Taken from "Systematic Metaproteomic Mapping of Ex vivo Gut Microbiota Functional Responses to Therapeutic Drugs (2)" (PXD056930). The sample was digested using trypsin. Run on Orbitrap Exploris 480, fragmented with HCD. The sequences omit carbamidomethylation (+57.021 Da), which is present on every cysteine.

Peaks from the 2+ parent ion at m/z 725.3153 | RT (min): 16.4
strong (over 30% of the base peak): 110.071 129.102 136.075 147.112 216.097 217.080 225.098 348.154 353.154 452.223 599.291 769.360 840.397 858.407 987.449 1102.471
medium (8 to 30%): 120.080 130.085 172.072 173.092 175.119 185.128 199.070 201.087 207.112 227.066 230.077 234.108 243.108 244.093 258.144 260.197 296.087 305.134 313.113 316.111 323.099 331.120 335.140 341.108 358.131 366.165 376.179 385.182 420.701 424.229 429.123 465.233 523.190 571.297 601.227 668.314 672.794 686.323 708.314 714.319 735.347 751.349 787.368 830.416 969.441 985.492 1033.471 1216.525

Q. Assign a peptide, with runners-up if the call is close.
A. HSQVFSTAEDNQS, very strong

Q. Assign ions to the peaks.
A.
  110.071 H immonium
  452.223 b4
  599.291 b5
  1102.471 b10
  216.097 y2-H2O
  225.098 b2
  769.360 b7-H2O
  858.407 b8
  987.449 b9
  353.154 b3
  217.080 y2-NH3
  840.397 b8-H2O
  348.154 y3
  686.323 b6
  668.314 b6-H2O
  571.297 a5
  234.108 y2
  424.229 a4
  230.077 int(DN)
  201.087 int(AE)
  787.368 b7
  335.140 b3-H2O
  243.108 int(NQ)
  120.080 F immonium
  316.111 int(AED)
  420.701 b8-H2O²⁺
  173.092 int(TA)
  1216.525 b11
  385.182 b7-H2O²⁺
  672.794 b12²⁺
  830.416 a8
  331.120 y3-NH3
  969.441 b9-H2O

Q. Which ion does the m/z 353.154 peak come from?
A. The signal at m/z 353.154 is annotated b3: the first 3 residues (HSQ), charge 1+.

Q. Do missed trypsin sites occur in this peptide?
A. There are none.

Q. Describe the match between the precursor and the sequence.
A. Calculated m/z: 725.3157; error: -0.5 ppm.

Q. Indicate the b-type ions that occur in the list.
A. b2, b3, b4, b5, b6, b7, b8, b9, b10, b11 and b12.